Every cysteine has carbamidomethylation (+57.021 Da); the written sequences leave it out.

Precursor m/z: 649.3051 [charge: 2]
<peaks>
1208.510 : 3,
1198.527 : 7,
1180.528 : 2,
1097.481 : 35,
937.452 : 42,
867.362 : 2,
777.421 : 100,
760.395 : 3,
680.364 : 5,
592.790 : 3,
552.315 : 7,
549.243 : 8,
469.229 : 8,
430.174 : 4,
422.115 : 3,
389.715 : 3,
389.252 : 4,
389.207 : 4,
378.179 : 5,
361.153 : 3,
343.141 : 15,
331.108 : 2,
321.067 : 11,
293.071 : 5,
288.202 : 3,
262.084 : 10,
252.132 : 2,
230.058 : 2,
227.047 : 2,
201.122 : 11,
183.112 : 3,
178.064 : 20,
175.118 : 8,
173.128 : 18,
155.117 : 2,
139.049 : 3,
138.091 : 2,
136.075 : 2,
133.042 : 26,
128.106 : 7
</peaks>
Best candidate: VTCCPQYTIR
ID confidence: 99%
Monoisotopic mass: 1296.5955 Da; Mass error: +0.1 ppm; Share of listed intensity explained: 84%; Source protein: Arginyl-tRNA--protein transferase 1 (ate-1, P90914); Protein positions: 97-106
Peak annotations:
<peaks>
1208.510 : 3 <?>,
1198.527 : 7 <y9>,
1180.528 : 2 <y9-H2O>,
1097.481 : 35 <y8>,
937.452 : 42 <y7>,
867.362 : 2 <?>,
777.421 : 100 <y6>,
760.395 : 3 <y6-NH3>,
680.364 : 5 <y5>,
592.790 : 3 <?>,
552.315 : 7 <y4>,
549.243 : 8 <y8++>,
469.229 : 8 <y7++>,
430.174 : 4 <?>,
422.115 : 3 <TCC internal>,
389.715 : 3 <?>,
389.252 : 4 <y3>,
389.207 : 4 <?>,
378.179 : 5 <?>,
361.153 : 3 <b3>,
343.141 : 15 <b3-H2O>,
331.108 : 2 <?>,
321.067 : 11 <CC internal>,
293.071 : 5 <CC-CO internal>,
288.202 : 3 <y2>,
262.084 : 10 <TC internal>,
252.132 : 2 <?>,
230.058 : 2 <?>,
227.047 : 2 <?>,
201.122 : 11 <b2>,
183.112 : 3 <b2-H2O>,
178.064 : 20 <?>,
175.118 : 8 <y1>,
173.128 : 18 <a2>,
155.117 : 2 <?>,
139.049 : 3 <?>,
138.091 : 2 <?>,
136.075 : 2 <imm Y>,
133.042 : 26 <imm C(cam)>,
128.106 : 7 <?>
</peaks>

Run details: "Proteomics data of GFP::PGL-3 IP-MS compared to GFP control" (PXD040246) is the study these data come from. The biological material was derived from Caenorhabditis elegans. Recorded for this sample: material: embryos; treatment: heat stress (26 °C); extract: GFP-Trap immunoprecipitation. Enzyme: trypsin. Instrument: Orbitrap Exploris 480; fragmentation: HCD.